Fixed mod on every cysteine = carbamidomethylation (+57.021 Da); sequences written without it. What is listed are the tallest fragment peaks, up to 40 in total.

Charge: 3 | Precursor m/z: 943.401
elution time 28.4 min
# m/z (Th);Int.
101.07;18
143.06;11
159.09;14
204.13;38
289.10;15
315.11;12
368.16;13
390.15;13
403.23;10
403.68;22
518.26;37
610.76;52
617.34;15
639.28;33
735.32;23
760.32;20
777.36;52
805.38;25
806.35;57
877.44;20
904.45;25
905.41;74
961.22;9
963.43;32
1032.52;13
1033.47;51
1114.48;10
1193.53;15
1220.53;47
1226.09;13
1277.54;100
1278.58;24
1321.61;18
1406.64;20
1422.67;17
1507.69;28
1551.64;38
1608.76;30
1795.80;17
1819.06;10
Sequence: RN(deam)GDYQAVQCQTEGPCWCVDAQGK
Match probability: 90%
Other contenders: RNGDYQ(deam)AVQCQTEGPCWCVDAQGK (10%)
Same sequence; the site is what is uncertain.
Mods: deamidation on N2 | Formula: C115H174N36O42S3 | Source protein: Thyroglobulin (TG, P01266) | Order not shown by the fragments: R1-Q6, C10-E13, P15-C16, A21-Q22, G23-K24
Assignments, assuming the first:
mz,ion
101.07,Imm-Q
159.09,Imm-W
204.13,y2
289.10,int QC
315.11,int GPC
368.16,b6++
403.23,y4
403.68,b7++
518.26,y5
610.76,y10++
617.34,y6
639.28,y11++
735.32,b6
760.32,y7-NH3
777.36,y7
806.35,b7
905.41,b8
963.43,y8
1033.47,b9
1220.53,y10
1277.54,y11
1551.64,b13

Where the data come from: Sample species: Homo sapiens. Digestion of the proteins employed trypsin. Fragmentation used: HCD.